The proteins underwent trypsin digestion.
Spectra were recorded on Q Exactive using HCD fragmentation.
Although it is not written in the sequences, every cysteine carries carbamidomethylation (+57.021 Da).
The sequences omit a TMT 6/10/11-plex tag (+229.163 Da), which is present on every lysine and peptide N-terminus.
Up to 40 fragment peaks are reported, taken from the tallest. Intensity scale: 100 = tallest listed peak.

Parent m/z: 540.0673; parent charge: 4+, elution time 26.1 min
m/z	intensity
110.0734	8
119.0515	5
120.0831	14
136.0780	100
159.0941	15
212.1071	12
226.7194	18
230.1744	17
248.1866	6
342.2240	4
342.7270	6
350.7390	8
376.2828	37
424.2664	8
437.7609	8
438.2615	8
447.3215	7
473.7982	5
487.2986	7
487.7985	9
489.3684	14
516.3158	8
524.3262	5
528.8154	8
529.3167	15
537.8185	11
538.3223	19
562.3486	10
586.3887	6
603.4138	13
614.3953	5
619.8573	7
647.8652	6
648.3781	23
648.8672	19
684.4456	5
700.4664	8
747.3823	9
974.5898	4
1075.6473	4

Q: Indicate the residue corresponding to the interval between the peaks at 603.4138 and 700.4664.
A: A residue mass of 97.0528, that of proline (P), matches the observed gap of 97.0526.

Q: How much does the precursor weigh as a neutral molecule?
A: M = (m/z − 1.00728) × 4 = 2156.240 Da.

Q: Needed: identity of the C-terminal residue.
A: The residue is lysine (K).

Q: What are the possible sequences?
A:
1. RVEPYVTYGYPNLK [0.99]

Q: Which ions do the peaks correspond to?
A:
ion	m/z
imm. Y	136.0780
PN internal	212.1071
cleaved tag	230.1744
y4-NH3++	342.2240
y4++	350.7390
y1+	376.2828
b5++	437.7609
b5++ 13C	438.2615
b6++	487.2986
b6++ 13C	487.7985
y2+	489.3684
b7-H2O++	528.8154
b7++	537.8185
y3+	603.4138
b3+	614.3953
b9++	647.8652
y4+	700.4664

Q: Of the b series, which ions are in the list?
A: b3, b5, b6, b7 and b9.